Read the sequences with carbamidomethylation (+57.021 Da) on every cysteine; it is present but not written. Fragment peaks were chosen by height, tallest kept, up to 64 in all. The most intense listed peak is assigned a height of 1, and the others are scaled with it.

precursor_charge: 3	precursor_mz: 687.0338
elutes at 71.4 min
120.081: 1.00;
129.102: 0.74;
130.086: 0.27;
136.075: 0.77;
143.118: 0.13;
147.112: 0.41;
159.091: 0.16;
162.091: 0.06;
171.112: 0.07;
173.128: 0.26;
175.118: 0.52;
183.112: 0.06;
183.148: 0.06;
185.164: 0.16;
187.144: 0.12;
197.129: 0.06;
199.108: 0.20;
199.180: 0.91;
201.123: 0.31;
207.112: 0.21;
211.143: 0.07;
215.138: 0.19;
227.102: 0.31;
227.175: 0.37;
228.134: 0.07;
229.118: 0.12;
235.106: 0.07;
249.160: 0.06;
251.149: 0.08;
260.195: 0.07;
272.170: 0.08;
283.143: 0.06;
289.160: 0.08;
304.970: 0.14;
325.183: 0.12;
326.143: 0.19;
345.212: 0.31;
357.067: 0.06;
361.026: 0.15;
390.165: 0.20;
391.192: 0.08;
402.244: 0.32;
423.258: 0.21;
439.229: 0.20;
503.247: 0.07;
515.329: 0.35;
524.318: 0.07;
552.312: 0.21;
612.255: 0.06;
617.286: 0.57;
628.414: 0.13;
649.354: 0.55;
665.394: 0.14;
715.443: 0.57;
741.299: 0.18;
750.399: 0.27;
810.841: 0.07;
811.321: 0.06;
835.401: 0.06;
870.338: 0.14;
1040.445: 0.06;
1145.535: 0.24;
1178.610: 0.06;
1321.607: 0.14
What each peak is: 199.180 a2, 136.075 Y immonium, 129.102 y1-H2O, 649.354 y5, 147.112 y1, 227.175 b2, 750.399 y6, 130.086 y1-NH3, 552.312 b5, 423.258 y3, 390.165 int PEY, 439.229 int LSTH, 326.143 int STH, 665.394 b6, 325.183 y5^2, 524.318 a5, 260.195 y2, 503.247 int PEYL, 1178.610 b11-H2O
Rank 1: ILSTHLLESDSLTPEYLK (probable, 90%)
Chemical formula: C93H151N21O31
Precursor mass error: -4.3 ppm
Matched intensity: 41%
Backbone bonds with an ion: 8 of 17
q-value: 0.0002
Protein: Circadian locomoter output cycles protein kaput (Clock, O08785)
Location: 169-186
Observed mass: 2058.080 Da

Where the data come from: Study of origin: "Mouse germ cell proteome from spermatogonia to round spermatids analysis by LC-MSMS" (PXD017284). The sample material stems from Mus musculus. Conditions of this sample: material: male germ cells; fraction: fraction 3. The digest was prepared with trypsin. Note that the data were acquired on Q Exactive HF with HCD fragmentation.